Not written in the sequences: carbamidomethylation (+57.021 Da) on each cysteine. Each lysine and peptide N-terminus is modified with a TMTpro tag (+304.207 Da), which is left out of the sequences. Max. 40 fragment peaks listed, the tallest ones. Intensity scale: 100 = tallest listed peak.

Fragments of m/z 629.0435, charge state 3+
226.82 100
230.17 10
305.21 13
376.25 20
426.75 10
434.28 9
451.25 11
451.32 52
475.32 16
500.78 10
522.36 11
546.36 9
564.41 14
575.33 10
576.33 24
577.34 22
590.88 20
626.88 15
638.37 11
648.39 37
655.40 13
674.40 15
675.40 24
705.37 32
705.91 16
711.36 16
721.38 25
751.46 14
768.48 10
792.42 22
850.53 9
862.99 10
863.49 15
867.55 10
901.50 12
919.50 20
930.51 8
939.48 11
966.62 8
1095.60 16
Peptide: AVN(deam)DLTVVILNRPR
Probability: 99%
Precursor error: -1.6 ppm
Explained intensity: 37%
Cleavages seen: 8 of 13
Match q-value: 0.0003
Order taken from the database: L5-T6, L10-R14
Identified fragments: y11++ = 648.39, b4+ = 705.37, b6+ = 919.50, b1+ = 376.25, y10++ = 590.88, y12++ = 705.91, b2+ = 475.32, y6-NH3+ = 751.46, cleaved tag = 305.21, y5+ = 655.40, b6-H2O+ = 901.50, y5-NH3+ = 638.37, y6+ = 768.48, y7+ = 867.55, y7++ = 434.28, y7-NH3+ = 850.53, y8+ = 966.62

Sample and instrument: Proteolytic enzyme: trypsin. Instrument used: Orbitrap Fusion Lumos.